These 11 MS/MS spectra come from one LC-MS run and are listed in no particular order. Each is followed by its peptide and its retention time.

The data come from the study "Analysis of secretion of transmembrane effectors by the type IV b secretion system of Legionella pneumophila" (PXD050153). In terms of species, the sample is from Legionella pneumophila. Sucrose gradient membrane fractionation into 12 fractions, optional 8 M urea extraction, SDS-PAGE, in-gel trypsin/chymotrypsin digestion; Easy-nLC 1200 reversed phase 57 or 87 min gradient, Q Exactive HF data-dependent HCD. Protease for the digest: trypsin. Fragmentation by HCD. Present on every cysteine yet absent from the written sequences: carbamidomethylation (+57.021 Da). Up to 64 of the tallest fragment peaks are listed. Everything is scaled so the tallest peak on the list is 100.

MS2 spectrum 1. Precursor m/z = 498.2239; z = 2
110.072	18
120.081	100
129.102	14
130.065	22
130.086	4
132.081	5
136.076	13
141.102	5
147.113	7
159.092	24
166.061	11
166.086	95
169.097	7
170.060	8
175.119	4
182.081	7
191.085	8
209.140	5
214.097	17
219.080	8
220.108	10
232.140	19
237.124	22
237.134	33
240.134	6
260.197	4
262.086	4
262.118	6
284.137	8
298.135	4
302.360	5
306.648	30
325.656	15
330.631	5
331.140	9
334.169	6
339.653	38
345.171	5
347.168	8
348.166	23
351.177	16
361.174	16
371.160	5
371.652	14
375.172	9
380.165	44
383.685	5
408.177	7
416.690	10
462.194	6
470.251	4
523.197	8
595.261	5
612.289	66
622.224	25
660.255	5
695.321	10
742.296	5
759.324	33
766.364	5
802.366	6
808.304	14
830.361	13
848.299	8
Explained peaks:
| m/z | ion |
|---|---|
| 166.086 | y1+ +F |
| 237.124 | y2+ +A |
| 237.134 | b2+ +VH |
| 351.177 | b3+ +N |
| 612.289 | b5+ +FN |
| 306.648 | b5++ |
| 759.324 | b6+ +M[+15.9949] |
| 380.165 | b6++ |
| 830.361 | b7+ +A |
| 595.261 | b5-NH3+ |
| 298.135 | b5-NH3++ |
| 695.321 | b6-CH4SO+ |
| 742.296 | b6-NH3+ |
| 371.160 | b6-H2O++ |
| 371.652 | b6-NH3++ |
| 766.364 | b7-CH4SO+ |
| 209.140 | a2+ |
| 802.366 | a7+ |
| 191.085 | M[+15.9949]A-CO internal |
| 219.080 | M[+15.9949]A internal |
| 262.086 | NM[+15.9949] internal |
| 262.118 | NF internal |
| 523.197 | NFNM[+15.9949] internal |
| 110.072 | imm H |
| 120.081 | imm F |
Candidates:
1) VHNFNM[+15.9949]AF, fairly confident, 95%
RT (min): 21.2

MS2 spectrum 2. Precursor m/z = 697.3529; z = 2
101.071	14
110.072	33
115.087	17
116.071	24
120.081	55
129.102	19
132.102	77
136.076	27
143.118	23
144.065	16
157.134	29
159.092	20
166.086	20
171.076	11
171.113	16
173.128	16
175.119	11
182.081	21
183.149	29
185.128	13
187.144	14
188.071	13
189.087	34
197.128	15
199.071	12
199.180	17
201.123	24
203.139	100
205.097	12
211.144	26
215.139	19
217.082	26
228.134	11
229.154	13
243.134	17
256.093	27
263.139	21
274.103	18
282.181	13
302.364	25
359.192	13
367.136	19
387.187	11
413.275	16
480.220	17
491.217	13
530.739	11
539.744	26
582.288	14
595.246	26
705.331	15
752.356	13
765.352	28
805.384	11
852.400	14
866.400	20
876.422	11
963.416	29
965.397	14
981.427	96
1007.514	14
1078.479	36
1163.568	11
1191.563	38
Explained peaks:
| m/z | ion |
|---|---|
| 132.102 | y1+ +L |
| 203.139 | y2+ +A |
| 413.275 | y4+ +PL |
| 1007.514 | y9+ |
| 217.082 | b2+ +DT |
| 274.103 | b3+ +G |
| 387.187 | b4+ +I |
| 752.356 | b7+ +DLH |
| 866.400 | b8+ +N |
| 981.427 | b9+ +D |
| 491.217 | b9++ |
| 1078.479 | b10+ +P |
| 539.744 | b10++ |
| 1191.563 | b11+ +L |
| 185.128 | y2-H2O+ |
| 199.071 | b2-H2O+ |
| 256.093 | b3-H2O+ |
| 963.416 | b9-H2O+ |
| 530.739 | b10-H2O++ |
| 189.087 | a2+ |
| 359.192 | a4+ |
| 1163.568 | a11+ |
| 143.118 | GI-CO internal |
| 171.113 | GI internal |
| 183.149 | PL-CO internal |
| 211.144 | PL internal |
| 282.181 | PLA internal |
| 367.136 | HND internal |
| 480.220 | DLHN internal |
| 110.072 | imm H |
Candidates:
1) DTGIDLHNDPLAL, confident, 99%
RT (min): 40.3

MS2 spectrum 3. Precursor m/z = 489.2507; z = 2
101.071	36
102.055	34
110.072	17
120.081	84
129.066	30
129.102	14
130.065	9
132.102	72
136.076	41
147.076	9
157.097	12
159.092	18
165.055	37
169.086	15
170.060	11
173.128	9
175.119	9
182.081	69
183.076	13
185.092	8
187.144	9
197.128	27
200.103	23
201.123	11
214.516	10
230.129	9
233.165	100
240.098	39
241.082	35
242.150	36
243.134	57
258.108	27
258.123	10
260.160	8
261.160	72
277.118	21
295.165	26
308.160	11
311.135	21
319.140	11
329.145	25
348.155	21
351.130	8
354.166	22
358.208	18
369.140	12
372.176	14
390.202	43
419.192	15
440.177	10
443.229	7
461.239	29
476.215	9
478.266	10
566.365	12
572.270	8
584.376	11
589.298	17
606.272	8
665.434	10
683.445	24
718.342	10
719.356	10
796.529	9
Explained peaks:
| m/z | ion |
|---|---|
| 132.102 | y1+ +L |
| 260.160 | y2+ +Q |
| 261.160 | b2+ +LF |
| 390.202 | b3+ +E |
| 461.239 | b4+ +A |
| 589.298 | b5+ +Q |
| 718.342 | b6+ +E |
| 242.150 | y2-H2O+ |
| 243.134 | y2-NH3+ |
| 372.176 | y3-NH3+ |
| 443.229 | b4-H2O+ |
| 572.270 | b5-NH3+ |
| 233.165 | a2+ |
| 311.135 | EAQ-H2O internal |
| 329.145 | EAQ internal |
| 348.155 | FEA internal |
| 476.215 | FEAQ internal |
| 101.071 | imm Q |
| 102.055 | imm E |
| 120.081 | imm F |
Candidates:
1) LFEAQEQL, confident, 99%
RT (min): 30.9

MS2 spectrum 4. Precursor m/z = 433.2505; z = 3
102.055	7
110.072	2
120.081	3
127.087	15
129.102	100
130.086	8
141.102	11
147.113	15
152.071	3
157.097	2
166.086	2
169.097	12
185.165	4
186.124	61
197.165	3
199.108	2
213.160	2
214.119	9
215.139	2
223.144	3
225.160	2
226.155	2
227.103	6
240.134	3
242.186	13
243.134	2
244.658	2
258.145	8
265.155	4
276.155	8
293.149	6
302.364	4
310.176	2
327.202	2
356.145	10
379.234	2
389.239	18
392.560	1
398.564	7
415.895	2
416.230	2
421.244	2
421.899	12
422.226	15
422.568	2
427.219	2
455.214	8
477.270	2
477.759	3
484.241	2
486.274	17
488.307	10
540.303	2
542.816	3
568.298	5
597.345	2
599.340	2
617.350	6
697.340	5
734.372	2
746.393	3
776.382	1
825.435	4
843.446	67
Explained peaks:
| m/z | ion |
|---|---|
| 147.113 | y1+ +K |
| 276.155 | y2+ +E |
| 389.239 | y3+ +L |
| 488.307 | y4+ +V |
| 244.658 | y4++ |
| 617.350 | y5+ +E |
| 746.393 | y6+ +E |
| 843.446 | y7+ +P |
| 422.226 | y7++ |
| 486.274 | y8++ +K |
| 542.816 | y9++ +L |
| 214.119 | b2+ +NV |
| 327.202 | b3+ +L |
| 129.102 | y1-H2O+ |
| 130.086 | y1-NH3+ |
| 258.145 | y2-H2O+ |
| 599.340 | y5-H2O+ |
| 825.435 | y7-H2O+ |
| 477.270 | y8-H2O++ |
| 477.759 | y8-NH3++ |
| 310.176 | b3-NH3+ |
| 186.124 | a2+ |
| 185.165 | VL-CO internal |
| 199.108 | PE-CO internal |
| 213.160 | VL internal |
| 215.139 | LE-CO internal |
| 226.155 | KP internal |
| 227.103 | PE internal |
| 242.186 | LK internal |
| 243.134 | LE internal |
| 356.145 | PEE internal |
| 455.214 | PEEV internal |
| 484.241 | KPEE internal |
| 568.298 | PEEVL internal |
| 697.340 | PEEVLE internal |
| 102.055 | imm E |
Candidates:
1) NVLKPEEVLEK, confident, 99%
RT (min): 21.6

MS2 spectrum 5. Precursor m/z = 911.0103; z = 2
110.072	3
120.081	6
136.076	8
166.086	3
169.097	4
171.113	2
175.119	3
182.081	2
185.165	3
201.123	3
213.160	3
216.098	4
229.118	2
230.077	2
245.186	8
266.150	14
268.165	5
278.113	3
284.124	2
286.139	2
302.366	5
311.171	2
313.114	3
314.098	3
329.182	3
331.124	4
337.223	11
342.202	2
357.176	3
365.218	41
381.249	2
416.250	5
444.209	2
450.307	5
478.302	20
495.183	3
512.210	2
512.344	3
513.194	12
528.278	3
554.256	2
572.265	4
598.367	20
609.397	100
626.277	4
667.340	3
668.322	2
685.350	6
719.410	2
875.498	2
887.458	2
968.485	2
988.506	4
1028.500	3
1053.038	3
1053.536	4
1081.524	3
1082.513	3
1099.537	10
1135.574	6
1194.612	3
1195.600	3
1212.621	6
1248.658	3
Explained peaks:
| m/z | ion |
|---|---|
| 245.186 | y2+ +IL |
| 512.344 | y5+ +PAV |
| 609.397 | y6+ +P |
| 216.098 | b2+ +NT |
| 329.182 | b3+ +I |
| 444.209 | b4+ +D |
| 572.265 | b5+ +Q |
| 685.350 | b6+ +I |
| 1028.500 | b9+ +SQQ |
| 1099.537 | b10+ +A |
| 1212.621 | b11+ +I |
| 311.171 | b3-H2O+ |
| 554.256 | b5-H2O+ |
| 667.340 | b6-H2O+ |
| 668.322 | b6-NH3+ |
| 1081.524 | b10-H2O+ |
| 1082.513 | b10-NH3+ |
| 1194.612 | b11-H2O+ |
| 1195.600 | b11-NH3+ |
| 169.097 | PA internal |
| 171.113 | AV internal |
| 185.165 | VI-CO internal |
| 201.123 | IS internal |
| 213.160 | VI internal |
| 229.118 | ID internal |
| 266.150 | PPA internal |
| 268.165 | PAV internal |
| 357.176 | IDQ internal |
| 365.218 | PPAV internal |
| 381.249 | PAVI internal |
| 478.302 | PPAVI internal |
Candidates:
1) NTIDQISQQAIPPAVIL, confident, 99%
RT (min): 49.1

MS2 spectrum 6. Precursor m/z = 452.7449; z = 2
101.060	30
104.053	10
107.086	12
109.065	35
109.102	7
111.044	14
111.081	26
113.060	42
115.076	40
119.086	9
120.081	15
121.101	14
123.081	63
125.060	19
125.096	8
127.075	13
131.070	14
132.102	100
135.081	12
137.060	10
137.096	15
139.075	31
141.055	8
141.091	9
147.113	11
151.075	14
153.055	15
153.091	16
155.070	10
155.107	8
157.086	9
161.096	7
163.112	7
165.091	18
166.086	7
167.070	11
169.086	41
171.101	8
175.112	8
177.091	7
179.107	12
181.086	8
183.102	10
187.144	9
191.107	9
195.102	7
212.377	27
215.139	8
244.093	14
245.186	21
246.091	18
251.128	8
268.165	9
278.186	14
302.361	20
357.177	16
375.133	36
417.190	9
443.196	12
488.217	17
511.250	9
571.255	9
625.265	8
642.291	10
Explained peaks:
| m/z | ion |
|---|---|
| 132.102 | y1+ +L |
| 245.186 | y2+ +L |
| 246.091 | b2+ +MN |
| 375.133 | b3+ +E |
| 488.217 | b4+ +I |
| 642.291 | b6-H2O+ |
| 104.053 | imm M |
Candidates:
1) MNEIATLL, confident, 98%
RT (min): 44.0

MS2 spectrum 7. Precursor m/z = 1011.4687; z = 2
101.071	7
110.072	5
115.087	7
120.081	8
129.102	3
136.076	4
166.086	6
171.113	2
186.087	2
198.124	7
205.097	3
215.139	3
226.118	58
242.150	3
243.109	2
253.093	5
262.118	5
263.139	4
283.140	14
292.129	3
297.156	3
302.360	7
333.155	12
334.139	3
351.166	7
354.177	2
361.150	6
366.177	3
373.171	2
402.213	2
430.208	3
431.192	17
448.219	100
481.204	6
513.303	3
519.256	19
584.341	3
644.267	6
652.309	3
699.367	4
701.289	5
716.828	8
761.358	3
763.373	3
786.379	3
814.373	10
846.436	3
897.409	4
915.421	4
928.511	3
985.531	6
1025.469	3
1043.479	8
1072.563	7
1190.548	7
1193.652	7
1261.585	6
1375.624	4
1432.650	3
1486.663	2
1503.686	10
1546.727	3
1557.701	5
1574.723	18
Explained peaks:
| m/z | ion |
|---|---|
| 166.086 | y1+ +F |
| 351.166 | y3+ +QG |
| 448.219 | y4+ +P |
| 519.256 | y5+ +A |
| 761.358 | y8+ +NGA |
| 253.093 | b2+ +HD |
| 366.177 | b3+ +I |
| 481.204 | b4+ +D |
| 644.267 | b5+ +Y |
| 701.289 | b6+ +G |
| 814.373 | b7+ +L |
| 915.421 | b8+ +T |
| 1043.479 | b9+ +Q |
| 1190.548 | b10+ +F |
| 1261.585 | b11+ +A |
| 1375.624 | b12+ +N |
| 1432.650 | b13+ +G |
| 716.828 | b13++ |
| 1503.686 | b14+ +A |
| 1574.723 | b15+ +A |
| 205.097 | y2-H2O+ |
| 333.155 | y3-H2O+ |
| 334.139 | y3-NH3+ |
| 430.208 | y4-H2O+ |
| 431.192 | y4-NH3+ |
| 897.409 | b8-H2O+ |
| 1025.469 | b9-H2O+ |
| 1486.663 | b14-NH3+ |
| 1557.701 | b15-NH3+ |
| 786.379 | a7+ |
| 1546.727 | a15+ |
| 171.113 | GL internal |
| 186.087 | AN internal |
| 198.124 | PQ-CO internal |
| 215.139 | LT internal |
| 226.118 | PQ internal |
| 243.109 | ANG internal |
| 283.140 | PQG internal |
| 297.156 | APQ internal |
| 354.177 | APQG internal |
| 101.071 | imm Q |
| 110.072 | imm H |
| 120.081 | imm F |
| 136.076 | imm Y |
Candidates:
1) HDIDYGLTQFANGAAPQGF, confident, 99%
RT (min): 41.9

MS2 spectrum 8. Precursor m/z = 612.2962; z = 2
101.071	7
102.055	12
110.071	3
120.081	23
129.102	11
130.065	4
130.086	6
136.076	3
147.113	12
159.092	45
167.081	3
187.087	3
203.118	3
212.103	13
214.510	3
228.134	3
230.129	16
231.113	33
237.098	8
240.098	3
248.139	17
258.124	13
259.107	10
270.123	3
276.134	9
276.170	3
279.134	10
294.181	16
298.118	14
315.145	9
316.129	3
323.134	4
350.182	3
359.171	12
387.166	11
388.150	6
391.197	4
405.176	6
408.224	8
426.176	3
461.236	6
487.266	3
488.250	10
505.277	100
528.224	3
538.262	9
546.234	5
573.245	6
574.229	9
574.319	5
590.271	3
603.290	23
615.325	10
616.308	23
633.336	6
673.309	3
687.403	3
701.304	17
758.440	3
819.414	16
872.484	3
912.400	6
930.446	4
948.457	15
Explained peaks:
| m/z | ion |
|---|---|
| 147.113 | y1+ +K |
| 294.181 | y2+ +F |
| 408.224 | y3+ +N |
| 505.277 | y4+ +P |
| 633.336 | y5+ +Q |
| 819.414 | y6+ +W |
| 948.457 | y7+ +E |
| 276.134 | b2+ +QF |
| 405.176 | b3+ +E |
| 129.102 | y1-H2O+ |
| 130.086 | y1-NH3+ |
| 276.170 | y2-H2O+ |
| 391.197 | y3-NH3+ |
| 487.266 | y4-H2O+ |
| 488.250 | y4-NH3+ |
| 616.308 | y5-NH3+ |
| 930.446 | y7-H2O+ |
| 258.124 | b2-H2O+ |
| 259.107 | b2-NH3+ |
| 387.166 | b3-H2O+ |
| 388.150 | b3-NH3+ |
| 573.245 | b4-H2O+ |
| 574.229 | b4-NH3+ |
| 701.304 | b5-H2O+ |
| 912.400 | b7-H2O+ |
| 101.071 | a1+ |
| 248.139 | a2+ |
| 603.290 | prec-H2O++ |
| 212.103 | PN internal |
| 298.118 | EW-H2O internal |
| 315.145 | WQ internal |
| 316.129 | EW internal |
| 359.171 | PNF internal |
| 102.055 | imm E |
| 120.081 | imm F |
| 159.092 | imm W |
Candidates:
1) QFEWQPNFK, confident, 99%
RT (min): 32.8

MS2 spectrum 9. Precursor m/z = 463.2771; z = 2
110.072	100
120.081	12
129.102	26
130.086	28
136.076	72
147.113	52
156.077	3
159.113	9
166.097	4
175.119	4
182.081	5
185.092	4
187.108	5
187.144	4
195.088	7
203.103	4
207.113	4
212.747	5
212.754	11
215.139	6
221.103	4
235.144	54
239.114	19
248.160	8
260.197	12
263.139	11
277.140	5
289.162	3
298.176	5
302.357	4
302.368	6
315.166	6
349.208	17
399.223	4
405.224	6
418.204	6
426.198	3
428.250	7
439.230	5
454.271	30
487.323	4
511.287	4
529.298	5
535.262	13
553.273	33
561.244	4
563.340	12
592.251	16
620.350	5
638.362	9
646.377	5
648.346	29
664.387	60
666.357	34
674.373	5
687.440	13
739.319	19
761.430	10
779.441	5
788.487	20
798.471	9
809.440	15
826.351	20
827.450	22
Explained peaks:
| m/z | ion |
|---|---|
| 147.113 | y1+ +K |
| 260.197 | y2+ +I |
| 487.323 | y4+ +NL |
| 687.440 | y6+ +TV |
| 788.487 | y7+ +T |
| 239.114 | b2+ +HT |
| 439.230 | b4+ +TV |
| 553.273 | b5+ +N |
| 277.140 | b5++ |
| 666.357 | b6+ +L |
| 779.441 | b7+ +I |
| 129.102 | y1-H2O+ |
| 130.086 | y1-NH3+ |
| 221.103 | b2-H2O+ |
| 535.262 | b5-H2O+ |
| 648.346 | b6-H2O+ |
| 761.430 | b7-H2O+ |
| 638.362 | a6+ |
| 454.271 | prec-H2O++ |
| 185.092 | TT-H2O internal |
| 203.103 | TT internal |
| 315.166 | TVN internal |
| 428.250 | TVNL internal |
| 110.072 | imm H |
Candidates:
1) HTTVNLIK, confident, 99%
RT (min): 13.8

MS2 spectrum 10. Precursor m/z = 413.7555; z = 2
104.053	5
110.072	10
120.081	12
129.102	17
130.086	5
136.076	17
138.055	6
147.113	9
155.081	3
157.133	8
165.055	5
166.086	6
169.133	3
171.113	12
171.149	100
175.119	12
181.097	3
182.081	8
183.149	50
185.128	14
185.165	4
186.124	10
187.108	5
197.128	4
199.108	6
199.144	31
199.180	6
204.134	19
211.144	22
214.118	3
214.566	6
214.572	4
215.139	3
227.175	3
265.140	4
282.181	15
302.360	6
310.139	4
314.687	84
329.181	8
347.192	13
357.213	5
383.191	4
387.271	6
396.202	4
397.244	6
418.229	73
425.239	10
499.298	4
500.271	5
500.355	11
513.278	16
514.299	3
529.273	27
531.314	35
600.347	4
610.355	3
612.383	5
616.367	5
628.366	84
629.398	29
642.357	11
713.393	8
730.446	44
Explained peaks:
| m/z | ion |
|---|---|
| 147.113 | y1+ +K |
| 204.134 | y2+ +G |
| 347.192 | y3+ +E[+14.0157] |
| 418.229 | y4+ +A |
| 531.314 | y5+ +I |
| 628.366 | y6+ +P |
| 314.687 | y6++ |
| 199.144 | b2+ +VV |
| 129.102 | y1-H2O+ |
| 130.086 | y1-NH3+ |
| 186.124 | y2-H2O+ |
| 187.108 | y2-NH3+ |
| 329.181 | y3-H2O+ |
| 610.355 | y6-H2O+ |
| 171.149 | a2+ |
| 157.133 | IA-CO internal |
| 169.133 | VP-CO internal |
| 183.149 | PI-CO internal |
| 185.128 | IA internal |
| 197.128 | VP internal |
| 211.144 | PI internal |
| 282.181 | PIA internal |
| 425.239 | PIAE[+14.0157] internal |
Candidates:
1) VVPIAE[+14.0157]GK, fairly confident, 90%
RT (min): 17.2

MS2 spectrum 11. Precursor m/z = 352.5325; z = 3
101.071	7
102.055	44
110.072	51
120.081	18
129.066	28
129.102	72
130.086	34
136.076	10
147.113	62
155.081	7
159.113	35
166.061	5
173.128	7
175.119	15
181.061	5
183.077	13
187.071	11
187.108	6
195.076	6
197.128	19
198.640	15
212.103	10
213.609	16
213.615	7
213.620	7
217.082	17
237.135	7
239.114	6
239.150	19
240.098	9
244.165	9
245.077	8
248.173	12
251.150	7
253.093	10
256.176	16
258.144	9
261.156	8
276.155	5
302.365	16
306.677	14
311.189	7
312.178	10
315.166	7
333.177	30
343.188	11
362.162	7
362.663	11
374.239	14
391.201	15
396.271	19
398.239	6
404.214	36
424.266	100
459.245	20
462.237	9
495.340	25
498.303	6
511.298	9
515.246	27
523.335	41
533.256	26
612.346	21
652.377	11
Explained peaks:
| m/z | ion |
|---|---|
| 147.113 | y1+ +K |
| 276.155 | y2+ +E |
| 333.177 | y3+ +G |
| 404.214 | y4+ +A |
| 533.256 | y5+ +E |
| 256.176 | b2+ +VR |
| 424.266 | b4+ +PA |
| 523.335 | b5+ +V |
| 652.377 | b6+ +E |
| 129.102 | y1-H2O+ |
| 130.086 | y1-NH3+ |
| 258.144 | y2-H2O+ |
| 315.166 | y3-H2O+ |
| 515.246 | y5-H2O+ |
| 239.150 | b2-NH3+ |
| 120.081 | b2-NH3++ |
| 396.271 | a4+ |
| 495.340 | a5+ |
| 102.055 | imm E |
Candidates:
1) VRPAVEAGEK, confident, 99%
RT (min): 8.3